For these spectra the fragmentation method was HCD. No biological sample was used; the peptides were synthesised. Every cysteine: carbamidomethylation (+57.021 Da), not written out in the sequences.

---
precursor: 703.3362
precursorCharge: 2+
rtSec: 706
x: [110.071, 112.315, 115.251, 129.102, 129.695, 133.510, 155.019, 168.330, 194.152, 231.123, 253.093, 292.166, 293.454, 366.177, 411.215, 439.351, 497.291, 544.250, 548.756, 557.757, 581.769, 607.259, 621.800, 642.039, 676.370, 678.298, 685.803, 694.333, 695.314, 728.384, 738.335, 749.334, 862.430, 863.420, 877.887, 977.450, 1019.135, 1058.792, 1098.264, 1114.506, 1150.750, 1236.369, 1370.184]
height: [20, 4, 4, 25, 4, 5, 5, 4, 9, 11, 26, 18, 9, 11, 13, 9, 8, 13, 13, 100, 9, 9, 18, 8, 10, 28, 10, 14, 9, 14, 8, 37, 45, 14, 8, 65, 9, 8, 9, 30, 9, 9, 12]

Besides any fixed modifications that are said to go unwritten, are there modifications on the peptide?
No reportable modification.

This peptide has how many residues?
It contains 12 residues.

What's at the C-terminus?
Residue: arginine (R).

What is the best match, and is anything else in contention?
{"YKHDLAASCQGR": "high, 99%"}

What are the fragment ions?
110.071  Imm-H
253.093  internal HD
292.166  b2
366.177  internal HDL
411.215  b3-H2O
544.250  b4
548.756  y10-H2O++
557.757  y10++
607.259  y5
621.800  y11++
678.298  y6
694.333  parent-H2O++
728.384  b6
749.334  y7
862.430  y8
977.450  y9
1114.506  y10

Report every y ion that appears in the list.
y5, y6, y7, y8, y9, y10 and y11.